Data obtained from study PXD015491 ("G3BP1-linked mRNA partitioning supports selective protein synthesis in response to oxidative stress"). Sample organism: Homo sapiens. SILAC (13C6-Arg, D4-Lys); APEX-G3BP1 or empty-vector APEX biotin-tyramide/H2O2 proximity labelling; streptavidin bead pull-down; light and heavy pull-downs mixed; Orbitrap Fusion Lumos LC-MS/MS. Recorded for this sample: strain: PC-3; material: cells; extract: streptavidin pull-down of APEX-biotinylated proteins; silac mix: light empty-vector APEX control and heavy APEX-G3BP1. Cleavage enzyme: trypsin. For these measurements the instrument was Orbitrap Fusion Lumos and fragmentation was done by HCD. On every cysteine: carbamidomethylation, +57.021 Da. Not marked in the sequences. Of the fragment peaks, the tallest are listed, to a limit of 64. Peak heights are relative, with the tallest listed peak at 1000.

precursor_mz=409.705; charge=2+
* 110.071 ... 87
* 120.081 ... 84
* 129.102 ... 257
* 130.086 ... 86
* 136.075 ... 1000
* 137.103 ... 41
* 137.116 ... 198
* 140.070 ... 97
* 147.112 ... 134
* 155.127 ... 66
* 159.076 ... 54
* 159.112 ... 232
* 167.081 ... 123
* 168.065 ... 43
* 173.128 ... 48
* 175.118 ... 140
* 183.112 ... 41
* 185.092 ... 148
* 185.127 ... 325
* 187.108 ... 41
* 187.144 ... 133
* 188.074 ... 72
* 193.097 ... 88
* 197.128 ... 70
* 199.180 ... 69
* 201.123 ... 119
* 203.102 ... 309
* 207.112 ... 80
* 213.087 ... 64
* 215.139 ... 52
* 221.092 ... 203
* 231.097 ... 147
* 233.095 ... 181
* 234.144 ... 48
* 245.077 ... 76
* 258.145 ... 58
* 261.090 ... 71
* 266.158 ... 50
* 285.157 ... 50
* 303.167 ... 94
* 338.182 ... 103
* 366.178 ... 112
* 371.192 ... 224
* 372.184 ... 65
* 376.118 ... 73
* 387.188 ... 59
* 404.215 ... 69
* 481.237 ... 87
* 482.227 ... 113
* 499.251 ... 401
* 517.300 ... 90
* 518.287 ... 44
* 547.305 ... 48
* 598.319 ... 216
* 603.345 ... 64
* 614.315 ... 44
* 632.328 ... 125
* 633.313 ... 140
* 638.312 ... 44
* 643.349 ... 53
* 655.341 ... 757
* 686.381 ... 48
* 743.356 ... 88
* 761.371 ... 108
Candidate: YGVQADR[Label:13C(6)15N(4)] [99%]
Modified residues: a heavy SILAC label on R7
Molecular formula: C28[13C]6H53N7[15N]4O12
Theoretical neutral mass: 817.3958 Da
Bonds covered: 5 of 6
Organism: Homo sapiens
Observed mass: 817.395 Da
Residues whose order the peaks leave open: A5-D6
Labelled peaks: 185.127: y1, 371.192: y3, 499.251: y4, 598.319: y5, 655.341: y6, 221.092: b2, 481.237: y4-18, 482.227: y4-17, 638.312: y6-17, 193.097: a2, 285.157: internal-GVQ, 136.075: immonium Y